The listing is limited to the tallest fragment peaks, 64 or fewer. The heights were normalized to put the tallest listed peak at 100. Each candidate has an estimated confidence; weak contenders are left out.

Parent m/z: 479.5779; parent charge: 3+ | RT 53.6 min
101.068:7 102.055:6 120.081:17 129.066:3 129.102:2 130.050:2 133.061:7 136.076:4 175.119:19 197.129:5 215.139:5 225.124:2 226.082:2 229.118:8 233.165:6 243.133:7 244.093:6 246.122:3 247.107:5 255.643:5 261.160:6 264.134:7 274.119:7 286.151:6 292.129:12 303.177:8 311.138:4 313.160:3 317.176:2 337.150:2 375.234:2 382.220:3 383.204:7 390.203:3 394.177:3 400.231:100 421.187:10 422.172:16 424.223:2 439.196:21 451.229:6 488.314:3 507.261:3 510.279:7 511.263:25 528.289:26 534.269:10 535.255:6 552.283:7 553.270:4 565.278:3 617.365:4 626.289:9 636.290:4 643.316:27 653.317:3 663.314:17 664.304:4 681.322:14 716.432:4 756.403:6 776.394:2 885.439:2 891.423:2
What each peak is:
| m/z | ion |
|---|---|
| 175.119 | y1 +R |
| 303.177 | y2 +Q |
| 400.231 | y3 +P |
| 528.289 | y4 +Q |
| 643.316 | y5 +D |
| 756.403 | y6 +I |
| 885.439 | y7 +E |
| 292.129 | b2 +QY |
| 439.196 | b3 +F |
| 552.283 | b4 +L |
| 681.322 | b5 +E |
| 286.151 | y2-NH3 |
| 382.220 | y3-H2O |
| 383.204 | y3-NH3 |
| 510.279 | y4-H2O |
| 511.263 | y4-NH3 |
| 626.289 | y5-NH3 |
| 313.160 | y5-H2O²⁺ |
| 274.119 | b2-H2O |
| 421.187 | b3-H2O |
| 422.172 | b3-NH3 |
| 534.269 | b4-H2O |
| 535.255 | b4-NH3 |
| 663.314 | b5-H2O |
| 664.304 | b5-NH3 |
| 776.394 | b6-H2O |
| 891.423 | b7-H2O |
| 264.134 | a2 |
| 215.139 | LE-CO internal |
| 225.124 | LE-H2O internal |
| 229.118 | ID internal |
| 233.165 | FL-CO internal |
| 243.133 | LE internal |
| 244.093 | DQ internal |
| 261.160 | FL internal |
| 311.138 | YF internal |
| 390.203 | FLE internal |
| 424.223 | YFL internal |
| 553.270 | YFLE internal |
| 102.055 | Imm-E |
| 120.081 | Imm-F |
| 136.076 | Imm-Y |
First choice: QYFLEIDQPQR [0.99]
Modifications: none; Formula: C65H97N17O20; Intensity explained: 85%; Bond coverage: 9 of 10; From protein: Aminotransferase (SMACR_01849, A0A8S9A0N3); Protein positions: 132-142; Taxon: Sordaria macrospora; Neutral mass: 1435.712 Da; Order not fixed by the main ion series: Q1-Y2

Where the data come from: Sampled organism(s): Sordaria macrospora. Experimental condition: strain: R19027 (wild type); genotype: wild type; genome: PRJNA391581; material: mycelium; time: 7 days; medium: BMM liquid medium; method: trypsin digestion, pH 8. Digestion of the proteins employed trypsin.